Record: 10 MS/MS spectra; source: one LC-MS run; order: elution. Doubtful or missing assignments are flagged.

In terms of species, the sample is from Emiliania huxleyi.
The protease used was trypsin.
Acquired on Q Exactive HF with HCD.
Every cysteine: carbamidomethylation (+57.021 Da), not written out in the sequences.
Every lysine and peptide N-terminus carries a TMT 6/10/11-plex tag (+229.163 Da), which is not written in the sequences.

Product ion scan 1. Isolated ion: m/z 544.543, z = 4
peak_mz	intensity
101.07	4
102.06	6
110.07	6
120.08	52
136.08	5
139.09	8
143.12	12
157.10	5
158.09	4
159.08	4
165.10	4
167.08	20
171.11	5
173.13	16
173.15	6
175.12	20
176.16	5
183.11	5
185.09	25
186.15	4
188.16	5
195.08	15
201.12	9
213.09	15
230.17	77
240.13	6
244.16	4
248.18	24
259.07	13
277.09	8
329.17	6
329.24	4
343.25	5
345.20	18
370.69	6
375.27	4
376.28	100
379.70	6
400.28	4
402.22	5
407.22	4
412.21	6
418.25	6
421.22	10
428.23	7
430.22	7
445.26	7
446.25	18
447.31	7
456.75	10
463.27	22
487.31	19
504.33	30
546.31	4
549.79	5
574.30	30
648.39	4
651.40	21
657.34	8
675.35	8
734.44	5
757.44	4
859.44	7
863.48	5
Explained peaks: y1 +K 376.28, y2 +Q 504.33, y3 +F 651.40, b1 +D 345.20, b2 +T 446.25, b3 +Q 574.30, b4 +T 675.35, y2-NH3 487.31, y2-NH3²⁺ 244.16, y4-CH4SO 734.44, y5-CH4SO 863.48, b2-H2O 428.23, b4-H2O 657.34, b6-H2O 859.44, a2 418.25, a3 546.31, internal-GI-CO 143.12, internal-TG 159.08, internal-GI 171.11, internal-TV-CO 173.13, internal-TV-H2O 183.11, internal-TV 201.12, internal-EM[Oxidation]-H2O 259.07, internal-EM[Oxidation] 277.09, imm(Q) 101.07, imm(E) 102.06, imm(F) 120.08, cleaved tag 230.17
Rank 1: DTQTTTVTGIEM[Oxidation]FQK isolated at M+1
Confidence: 0.99
Also possible: nothing close

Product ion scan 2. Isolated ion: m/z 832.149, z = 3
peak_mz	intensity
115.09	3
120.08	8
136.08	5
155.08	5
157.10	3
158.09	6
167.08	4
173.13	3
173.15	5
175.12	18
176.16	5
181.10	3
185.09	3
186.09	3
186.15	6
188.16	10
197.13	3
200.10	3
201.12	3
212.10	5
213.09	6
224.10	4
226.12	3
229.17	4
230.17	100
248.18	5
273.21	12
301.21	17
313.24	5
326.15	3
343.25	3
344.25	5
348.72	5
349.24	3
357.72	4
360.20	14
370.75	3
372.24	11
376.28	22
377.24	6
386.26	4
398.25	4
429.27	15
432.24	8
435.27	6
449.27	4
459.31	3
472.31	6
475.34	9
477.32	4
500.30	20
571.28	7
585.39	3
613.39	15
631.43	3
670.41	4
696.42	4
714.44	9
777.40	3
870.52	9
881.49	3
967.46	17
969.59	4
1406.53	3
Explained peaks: y1 +R 175.12, y3 +GQ 360.20, y8 967.46, b1 +A 301.21, b2 +A 372.24, b3 +G 429.27, b4 +A 500.30, b5 +L 613.39, b6 +T 714.44, b8 +VG 870.52, b9 +V 969.59, y1-NH3 158.09, y14-H2O²⁺ 881.49, b6-H2O 696.42, a1 273.21, a2 344.25, a4 472.31, a5 585.39, internal-AGA 200.10, imm(F) 120.08, cleaved tag 230.17
Rank 1: AAGALTVGVVTKPFSFEGQR isolated at M+1
Confidence: 0.99
Also possible: nothing close

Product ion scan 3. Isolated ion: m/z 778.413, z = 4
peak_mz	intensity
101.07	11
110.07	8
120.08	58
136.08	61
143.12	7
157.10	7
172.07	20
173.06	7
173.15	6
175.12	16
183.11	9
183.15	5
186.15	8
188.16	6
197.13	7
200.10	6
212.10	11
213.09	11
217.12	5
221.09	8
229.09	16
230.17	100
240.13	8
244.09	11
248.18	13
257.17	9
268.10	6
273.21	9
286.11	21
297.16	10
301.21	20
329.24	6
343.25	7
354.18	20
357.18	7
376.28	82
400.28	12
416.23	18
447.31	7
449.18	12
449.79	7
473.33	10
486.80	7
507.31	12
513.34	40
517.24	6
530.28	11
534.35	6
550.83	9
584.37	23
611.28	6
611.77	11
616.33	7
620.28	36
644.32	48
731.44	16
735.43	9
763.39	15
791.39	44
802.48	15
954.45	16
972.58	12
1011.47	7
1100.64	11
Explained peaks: y1 +K 376.28, y2 +H 513.34, y2²⁺ 257.17, y3 +A 584.37, y4 +F 731.44, y5 +A 802.48, y7 +GL 972.58, y7²⁺ 486.80, y9 +GA 1100.64, y9²⁺ 550.83, b1 +A 301.21, b2 +D 416.23, b3 +N 530.28, b4 +N 644.32, b5 +F 791.39, b6 +Y 954.45, b7 +G 1011.47, a1 273.21, a4 616.33, a5 763.39, internal-VG 157.10, internal-GN 172.07, internal-AQ 200.10, internal-YG 221.09, internal-NN 229.09, internal-GGNG 286.11, imm(Q) 101.07, imm(H) 110.07, imm(F) 120.08, imm(Y) 136.08, cleaved tag 230.17
Rank 1: ADNNFYGGNGIVGAQTSLGAGLAFAHK isolated at M+2
Confidence: 0.80
Also possible: ADNNFYGGN[Deamidated]GIVGAQTSLGAGLAFAHK isolated at M+1 - 0.10; ADNNFYGGNGIVGAQ[Deamidated]TSLGAGLAFAHK isolated at M+1 - 0.05
The 1 Da shift has two readings: isotope or deamidation.

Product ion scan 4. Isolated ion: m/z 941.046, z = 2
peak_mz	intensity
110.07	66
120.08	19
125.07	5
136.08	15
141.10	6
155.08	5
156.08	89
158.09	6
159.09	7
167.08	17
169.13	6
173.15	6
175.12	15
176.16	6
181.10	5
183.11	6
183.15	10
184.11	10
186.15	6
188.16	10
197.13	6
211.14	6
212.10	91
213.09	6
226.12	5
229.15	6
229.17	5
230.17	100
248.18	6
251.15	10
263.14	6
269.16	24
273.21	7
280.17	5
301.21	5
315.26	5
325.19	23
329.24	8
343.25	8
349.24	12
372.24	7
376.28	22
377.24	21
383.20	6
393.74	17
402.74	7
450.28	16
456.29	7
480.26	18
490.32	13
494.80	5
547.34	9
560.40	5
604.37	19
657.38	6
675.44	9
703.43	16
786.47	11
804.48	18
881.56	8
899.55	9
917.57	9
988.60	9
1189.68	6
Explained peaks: y1 +H 156.08, y2 +I 269.16, y3 +N 383.20, y4 +P 480.26, b1 +F 377.24, b2 +L 490.32, b3 +G 547.34, b4 +G 604.37, b5 +V 703.43, b6 +T 804.48, b7 +I 917.57, b8 +A 988.60, b11 +SGG 1189.68, y2-H2O 251.15, b6-H2O 786.47, b7-H2O 899.55, a1 349.24, a5 675.44, internal-LP-CO 183.15, internal-PN-CO 184.11, internal-LP 211.14, internal-PN 212.10, internal-LPN 325.19, imm(H) 110.07, imm(F) 120.08, cleaved tag 230.17
Rank 1: FLGGVTIASGGVLPNIH
Confidence: 0.99
Also possible: nothing close

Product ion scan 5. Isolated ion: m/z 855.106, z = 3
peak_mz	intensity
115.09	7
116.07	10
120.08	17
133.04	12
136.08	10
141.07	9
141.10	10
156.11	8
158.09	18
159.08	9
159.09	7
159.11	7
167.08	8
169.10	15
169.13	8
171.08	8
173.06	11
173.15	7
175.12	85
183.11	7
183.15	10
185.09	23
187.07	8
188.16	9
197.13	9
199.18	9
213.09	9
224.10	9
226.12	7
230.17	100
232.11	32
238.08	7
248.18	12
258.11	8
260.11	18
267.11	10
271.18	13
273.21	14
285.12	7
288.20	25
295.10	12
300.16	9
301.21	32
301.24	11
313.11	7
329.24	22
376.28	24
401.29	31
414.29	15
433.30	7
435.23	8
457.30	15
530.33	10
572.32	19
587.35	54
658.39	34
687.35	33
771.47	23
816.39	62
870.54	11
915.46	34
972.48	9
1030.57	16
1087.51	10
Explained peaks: y1 +R 175.12, y2 +L 288.20, y3 +L 401.29, y4 +E 530.33, y5 +G 587.35, y6 +A 658.39, y7 +L 771.47, y8 +V 870.54, y9 +C 1030.57, b1 +V 329.24, b2 +Q 457.30, b3 +D 572.32, b4 +D 687.35, b5 +E 816.39, b6 +V 915.46, b7 +G 972.48, b8 +D 1087.51, y1-NH3 158.09, y2-NH3 271.18, a1 301.24, internal-GT-H2O 141.07, internal-GT 159.08, internal-GD 173.06, internal-GE 187.07, internal-VC-CO 232.11, internal-AGE 258.11, internal-VC 260.11, internal-GEL 300.16, imm(C(cam)) 133.04, cleaved tag 230.17
Rank 1: VQDDEVGDGTTSVCVLAGELLR isolated at M+1
Confidence: 0.99
Also possible: nothing close

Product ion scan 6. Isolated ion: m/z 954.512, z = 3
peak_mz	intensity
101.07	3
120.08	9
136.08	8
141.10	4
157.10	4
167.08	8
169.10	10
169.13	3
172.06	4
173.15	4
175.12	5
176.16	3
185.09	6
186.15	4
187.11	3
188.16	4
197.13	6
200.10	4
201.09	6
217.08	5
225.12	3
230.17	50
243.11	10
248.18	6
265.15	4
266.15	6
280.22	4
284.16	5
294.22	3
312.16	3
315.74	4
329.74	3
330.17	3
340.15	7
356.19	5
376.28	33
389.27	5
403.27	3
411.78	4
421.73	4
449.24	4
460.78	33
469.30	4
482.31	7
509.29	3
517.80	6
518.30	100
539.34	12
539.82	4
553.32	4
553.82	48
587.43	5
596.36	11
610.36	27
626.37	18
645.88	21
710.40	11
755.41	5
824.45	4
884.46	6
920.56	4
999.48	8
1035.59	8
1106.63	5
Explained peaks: y1 +K 376.28, y2 +Y 539.34, y3 +S 626.37, y4 +E 755.41, y5 +E 884.46, y6 +D 999.48, b1 +K 587.43, b1²⁺ 294.22, b2²⁺ +A 329.74, b3²⁺ +F 403.27, b4 +D 920.56, b4²⁺ 460.78, b5 +D 1035.59, b5²⁺ 518.30, b6 +A 1106.63, b6²⁺ 553.82, b7²⁺ +I 610.36, b8²⁺ +A 645.88, b9²⁺ +E 710.40, b11²⁺ +LD 824.45, b5-H2O²⁺ 509.29, internal-AE 201.09, internal-DT 217.08, internal-LDT-H2O 312.16, internal-LDT 330.17, imm(F) 120.08, imm(Y) 136.08, cleaved tag 230.17
Rank 1: KAFDDAIAELDTLDEESYK isolated at M+1
Confidence: 0.99
Also possible: nothing close

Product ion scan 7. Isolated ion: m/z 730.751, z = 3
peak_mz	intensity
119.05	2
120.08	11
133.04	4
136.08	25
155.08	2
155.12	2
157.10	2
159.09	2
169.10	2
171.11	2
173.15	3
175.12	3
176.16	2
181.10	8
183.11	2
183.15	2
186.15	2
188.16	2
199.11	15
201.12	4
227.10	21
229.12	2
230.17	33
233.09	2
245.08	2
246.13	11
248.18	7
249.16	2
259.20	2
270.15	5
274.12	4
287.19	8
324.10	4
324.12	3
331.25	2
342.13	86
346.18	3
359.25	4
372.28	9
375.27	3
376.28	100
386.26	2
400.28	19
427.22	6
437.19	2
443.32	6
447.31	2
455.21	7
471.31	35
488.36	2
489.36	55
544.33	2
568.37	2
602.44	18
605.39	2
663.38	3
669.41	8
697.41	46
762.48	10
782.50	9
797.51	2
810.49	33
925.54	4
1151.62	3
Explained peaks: y1 +K 376.28, y2 +I 489.36, y3 +L 602.44, y4 +C 762.48, y5 +Y 925.54, b1 +G 287.19, b2 +L 400.28, b3 +A 471.31, b4 +P 568.37, b5 +E 697.41, b6 +I 810.49, b9 +PED 1151.62, y1-NH3 359.25, a1 259.20, a2 372.28, a3 443.32, a5 669.41, a6 782.50, internal-AP 169.10, internal-PE-CO 199.11, internal-DL-CO 201.12, internal-PE 227.10, internal-DL 229.12, internal-ED 245.08, internal-CL-CO 246.13, internal-CL 274.12, internal-YC 324.10, internal-PED-H2O 324.12, internal-PED 342.13, internal-LYC 437.19, internal-IPED 455.21, imm(C(cam)) 133.04, imm(Y) 136.08, cleaved tag 230.17
Rank 1: GLAPEIPEDLYCLIK isolated at M+1
Confidence: 0.99
Also possible: nothing close

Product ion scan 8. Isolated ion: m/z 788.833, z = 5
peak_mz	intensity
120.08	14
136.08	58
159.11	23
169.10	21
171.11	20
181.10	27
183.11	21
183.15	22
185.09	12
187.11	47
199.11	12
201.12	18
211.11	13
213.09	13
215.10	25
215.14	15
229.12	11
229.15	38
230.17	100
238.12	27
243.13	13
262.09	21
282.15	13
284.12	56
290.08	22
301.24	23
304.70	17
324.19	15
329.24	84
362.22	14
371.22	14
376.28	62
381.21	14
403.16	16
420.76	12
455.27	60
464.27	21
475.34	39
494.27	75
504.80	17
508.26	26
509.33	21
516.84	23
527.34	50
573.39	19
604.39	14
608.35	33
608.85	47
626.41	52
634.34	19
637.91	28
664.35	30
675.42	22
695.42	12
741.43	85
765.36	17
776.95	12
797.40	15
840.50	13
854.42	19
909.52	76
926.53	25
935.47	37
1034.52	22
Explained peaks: y1 +K 376.28, y2 +V 475.34, y3 +E 604.39, y4 +A 675.42, y5²⁺ +K 516.84, y6²⁺ +I 573.39, y7²⁺ +E 637.91, y8²⁺ +D 695.42, y9²⁺ +Y 776.95, y12²⁺ +PTT 926.53, b1 +V 329.24, b3 +PT 527.34, b4 +V 626.41, b5 +D 741.43, b6 +V 840.50, b3-H2O 509.33, b7-H2O 909.52, a1 301.24, internal-CEL 403.16, imm(Y) 136.08, cleaved tag 230.17
Rank 1: VPTVDVSVVDLTCELETPTTYDEIKAEVK isolated at M+2
Confidence: 0.99
Also possible: nothing close

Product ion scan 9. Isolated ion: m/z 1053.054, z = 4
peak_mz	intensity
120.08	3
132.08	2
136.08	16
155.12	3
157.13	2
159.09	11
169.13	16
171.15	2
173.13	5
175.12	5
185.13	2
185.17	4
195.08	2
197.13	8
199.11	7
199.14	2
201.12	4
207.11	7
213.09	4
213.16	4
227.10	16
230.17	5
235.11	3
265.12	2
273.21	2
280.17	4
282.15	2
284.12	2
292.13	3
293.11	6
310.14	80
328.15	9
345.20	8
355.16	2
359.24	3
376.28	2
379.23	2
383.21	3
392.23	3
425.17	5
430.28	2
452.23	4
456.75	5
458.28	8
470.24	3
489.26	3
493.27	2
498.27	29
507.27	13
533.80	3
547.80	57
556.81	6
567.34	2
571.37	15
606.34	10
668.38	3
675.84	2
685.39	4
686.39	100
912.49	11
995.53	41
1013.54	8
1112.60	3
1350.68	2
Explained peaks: y1 +R 175.12, y3 +AI 359.24, y4 +A 430.28, y5 +H 567.34, y6 +T 668.38, y12 1350.68, y12²⁺ 675.84, b1 +D 345.20, b2 +I 458.28, b3 +L 571.37, b4 +D 686.39, b6 +PE 912.49, b7 +T 1013.54, b8 +V 1112.60, b7-H2O 995.53, internal-PET-H2O 310.14, internal-PET 328.15, internal-PEQ 355.16, internal-PVW 383.21, internal-PVWS 470.24, imm(Y) 136.08, imm(W) 159.09, cleaved tag 230.17
Rank 1: DILDPETVVLAYEPVWSIGTGVTATPEQAQETHAAIR isolated at M+2
Confidence: 0.90
Also possible: nothing close

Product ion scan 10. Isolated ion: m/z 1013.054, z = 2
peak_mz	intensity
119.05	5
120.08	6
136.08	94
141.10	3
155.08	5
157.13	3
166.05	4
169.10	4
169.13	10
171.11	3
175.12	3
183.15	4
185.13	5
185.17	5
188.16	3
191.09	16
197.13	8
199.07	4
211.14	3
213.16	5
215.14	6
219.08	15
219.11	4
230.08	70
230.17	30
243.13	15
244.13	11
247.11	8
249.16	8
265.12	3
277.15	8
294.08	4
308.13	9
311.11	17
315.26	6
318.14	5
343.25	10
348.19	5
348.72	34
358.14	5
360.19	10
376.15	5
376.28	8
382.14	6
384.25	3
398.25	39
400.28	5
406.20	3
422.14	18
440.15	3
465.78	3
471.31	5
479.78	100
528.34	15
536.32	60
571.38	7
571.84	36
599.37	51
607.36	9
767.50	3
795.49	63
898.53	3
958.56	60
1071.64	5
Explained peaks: y3 +M[Oxidation]AA 308.13, b1 +I 343.25, b2 +G 400.28, b3 +A 471.31, b4 +G 528.34, b5 +A 599.37, b7 +PV 795.49, b8 +Y 958.56, b9 +L 1071.64, y3-CH4SO 244.13, a1 315.26, a5 571.38, a7 767.50, internal-YLA 348.19, internal-PVY 360.19, internal-YM[Oxidation]A 382.14, internal-LEY 406.20, internal-EYM[Oxidation]-H2O 422.14, internal-EYM[Oxidation] 440.15, imm(Y) 136.08, cleaved tag 230.17
Rank 1: IGAGAPVYLAAVLEYM[Oxidation]AA
Confidence: 0.99
Also possible: nothing close